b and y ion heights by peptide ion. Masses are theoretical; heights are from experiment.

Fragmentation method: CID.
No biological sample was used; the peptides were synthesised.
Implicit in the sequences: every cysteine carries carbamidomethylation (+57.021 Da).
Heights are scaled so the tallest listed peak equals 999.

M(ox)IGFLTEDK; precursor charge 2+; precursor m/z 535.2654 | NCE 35
261.127 150 b2+
262.140 80 y2+
318.148 70 b3+
391.182 40 y3+
465.217 70 b4+
492.230 190 y4+
578.301 50 b5+
605.314 180 y5+
679.348 20 b6+
752.383 140 y6+
808.391 50 b7+
809.404 999 y7+
922.488 30 y8+
923.418 50 b8+

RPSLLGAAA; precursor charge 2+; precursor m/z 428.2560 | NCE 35
161.092 80 y2+
254.161 20 b2+
289.151 20 y4+
348.214 220 b7++
383.732 999 b8++
402.235 20 y5+
454.277 20 b4+
567.361 50 b5+
624.383 20 b6+
695.420 300 b7+
766.457 80 b8+

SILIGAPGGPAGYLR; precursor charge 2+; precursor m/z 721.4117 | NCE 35
288.203 20 y2+
314.207 100 b3+
427.292 80 b4+
444.240 20 y9++
451.266 30 y3+
479.759 20 y10++
484.313 50 b5+
508.288 30 y4+
555.350 310 b6+
564.812 170 y12++
621.354 170 y13++
676.378 80 y6+
709.424 50 b8+
733.399 60 y7+
766.446 40 b9+
790.421 20 y8+
887.473 999 y9+
934.536 20 b11+
958.510 80 y10+
991.557 30 b12+
1015.532 370 y11+
1128.616 50 y12+
1154.620 30 b13+
1267.704 20 b14+

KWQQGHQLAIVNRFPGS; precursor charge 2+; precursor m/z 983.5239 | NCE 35
315.182 20 b2+
407.193 40 y4+
443.240 30 b3+
537.309 20 y10++
563.294 130 y5+
571.299 30 b4+
628.320 30 b5+
677.337 390 y6+
702.381 20 b12++
762.408 40 y14++
765.379 210 b6+
776.405 609 y7+
780.431 220 b13++
826.437 80 y15++
853.966 999 b14++
889.489 360 y8+
893.438 190 b7+
902.492 160 b15++
919.476 779 y16++
931.003 270 b16++
960.526 430 y9+
1006.522 150 b8+
1073.610 370 y10+
1077.559 190 b9+
1190.643 370 b10+
1201.669 310 y11+
1289.711 230 b11+
1338.728 170 y12+
1395.749 280 y13+
1403.754 70 b12+
1523.808 140 y14+
1559.855 30 b13+
1651.866 40 y15+
1706.924 20 b14+

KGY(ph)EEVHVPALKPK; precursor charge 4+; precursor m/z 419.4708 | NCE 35
147.113 40 y1+
186.124 30 b2+
186.634 20 y3++
243.176 50 y4++
244.166 260 y2+
251.506 20 y7+++
278.694 10 y5++
279.602 10 b4++
297.192 410 y8+++
308.460 10 b7+++
327.221 180 y6++
330.215 999 y9+++
341.483 80 b8+++
344.123 70 b5++
372.261 190 y3+
373.229 160 y10+++
373.834 70 b9+++
376.755 190 y7++
393.657 110 b6++
397.513 270 b10+++
429.153 60 b3+
445.285 320 y8++
462.187 140 b7++
477.906 10 b12+++
485.345 180 y4+
494.819 130 y9++
497.253 60 y12+++
510.257 250 b13+++
511.721 330 b8++
516.260 539 y13+++
556.382 70 y5+
558.196 70 b4+
559.340 80 y10++
560.247 70 b9++
595.766 230 b10++
623.861 50 y11++
652.308 130 b11++
653.434 420 y6+
687.239 240 b5+
716.355 40 b12++
752.503 20 y7+
786.307 50 b6+
1022.434 30 b8+

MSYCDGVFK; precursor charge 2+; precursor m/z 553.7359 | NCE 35
219.080 220 b2+
225.639 10 y4++
283.153 30 y5++
294.181 410 y2+
363.168 100 y6++
382.143 90 b3+
393.250 50 y3+
444.700 589 y7++
450.271 290 y4+
488.216 190 y8++
542.174 300 b4+
565.298 260 y5+
657.201 200 b5+
714.222 70 b6+
725.329 549 y6+
813.291 180 b7+
888.392 999 y7+
960.359 170 b8+
975.424 859 y8+